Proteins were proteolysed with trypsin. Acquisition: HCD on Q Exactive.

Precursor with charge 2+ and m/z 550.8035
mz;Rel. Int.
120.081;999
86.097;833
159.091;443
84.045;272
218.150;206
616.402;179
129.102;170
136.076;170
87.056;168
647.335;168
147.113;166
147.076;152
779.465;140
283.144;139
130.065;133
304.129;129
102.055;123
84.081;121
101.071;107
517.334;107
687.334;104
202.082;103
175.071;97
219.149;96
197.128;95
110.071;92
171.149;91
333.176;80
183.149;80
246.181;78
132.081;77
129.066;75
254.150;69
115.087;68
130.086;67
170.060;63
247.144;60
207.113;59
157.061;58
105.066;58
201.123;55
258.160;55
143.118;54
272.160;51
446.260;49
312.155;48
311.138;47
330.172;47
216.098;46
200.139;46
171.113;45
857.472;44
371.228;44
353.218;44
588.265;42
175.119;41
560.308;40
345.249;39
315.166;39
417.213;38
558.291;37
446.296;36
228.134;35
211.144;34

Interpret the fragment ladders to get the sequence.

A neutral mass of 1099.592 Da follows from the precursor at m/z 550.8035 with charge 2+.

In the y series, reading runs from the C-terminus and begins at water plus a proton (19.018):
y1 147.113: +128.095 = K
y2 246.181: +99.068 = V
y3 345.249: +99.068 = V
y4 446.296: +101.047 = T
y5 517.334: +71.038 = A
y6 616.402: +99.068 = V
y7 779.465: +163.063 = Y
From the last y ion to the intact peptide (MH+): 321.13 = a gap (residues unknown)

Putting the steps together: <321.13>YVATVVK. This is not a full sequence.

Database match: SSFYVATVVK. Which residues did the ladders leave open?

321.13: SSF, 321.132 by calculation
The peptide's calculated mass is 1099.591 Da.

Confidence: almost certain, 99%
Peak assignments:
147.113 y1
246.181 y2
345.249 y3
446.296 y4
517.334 y5
616.402 y6
779.465 y7
175.071 b2
129.102 y1-H2O
130.086 y1-NH3
157.061 b2-H2O
304.129 b3-H2O
147.076 a2
254.150 internal VAT-H2O
272.160 internal VAT
371.228 internal VATV
84.081 imm(K-NH3)
120.081 imm(F)
136.076 imm(Y)